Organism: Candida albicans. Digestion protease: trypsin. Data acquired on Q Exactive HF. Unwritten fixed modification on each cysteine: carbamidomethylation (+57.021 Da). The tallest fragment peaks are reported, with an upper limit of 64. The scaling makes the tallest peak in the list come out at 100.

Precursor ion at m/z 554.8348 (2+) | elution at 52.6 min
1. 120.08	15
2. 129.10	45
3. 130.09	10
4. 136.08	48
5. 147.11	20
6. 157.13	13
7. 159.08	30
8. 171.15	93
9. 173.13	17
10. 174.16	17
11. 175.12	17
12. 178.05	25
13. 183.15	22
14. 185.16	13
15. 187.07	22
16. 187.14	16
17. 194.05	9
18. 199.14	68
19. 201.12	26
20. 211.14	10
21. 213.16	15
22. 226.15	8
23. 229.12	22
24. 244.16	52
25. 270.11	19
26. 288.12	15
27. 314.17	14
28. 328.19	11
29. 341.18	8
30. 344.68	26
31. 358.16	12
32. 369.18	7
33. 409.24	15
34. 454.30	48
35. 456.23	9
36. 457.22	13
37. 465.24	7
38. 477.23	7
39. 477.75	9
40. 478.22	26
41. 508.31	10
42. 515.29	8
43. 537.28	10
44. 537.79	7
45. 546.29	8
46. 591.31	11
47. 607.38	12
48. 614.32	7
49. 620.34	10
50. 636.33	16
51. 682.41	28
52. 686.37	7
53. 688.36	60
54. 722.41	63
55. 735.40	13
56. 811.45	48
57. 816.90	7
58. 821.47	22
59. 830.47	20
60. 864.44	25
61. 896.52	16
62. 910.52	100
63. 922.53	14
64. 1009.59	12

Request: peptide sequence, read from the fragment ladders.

At charge 2+, a precursor m/z of 554.8348 gives a neutral mass of 1107.655 Da.

y series read C-terminus first; origin at water plus a proton (19.018):
y1 147.11: +128.09 = K
y2 244.16: +97.05 = P
y4 454.30: +210.14 = tentatively L/I + P, order unknown
y6 682.41: +228.11 = tentatively D + L/I, or E + V, or M + P, order unknown
y7 811.45: +129.04 = E
y8 910.52: +99.07 = V
y9 1009.59: +99.07 = V
What remains between the final y ion and the whole peptide (MH+)? 99.07 = V

Reading, N- to C-terminus: VVVE<gap 228.11><gap 210.14>PK (unresolved stretches are given as masses).

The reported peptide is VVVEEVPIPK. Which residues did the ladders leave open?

228.11: EV, 228.111 by calculation
210.14: PI, 210.137 by calculation
The whole peptide comes to 1107.654 Da, against 1107.655 measured.

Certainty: 99%
Interpreted peaks:
mz,ion
910.52,y8
171.15,a2
199.14,b2
244.16,y2
811.45,y7
454.30,y4
129.10,y1-H2O
682.41,y6
147.11,y1
409.24,b4-H2O
457.22,int. VVEE
358.16,int. VEE
1009.59,y9
328.19,int. VVE
130.09,y1-NH3
226.15,y2-H2O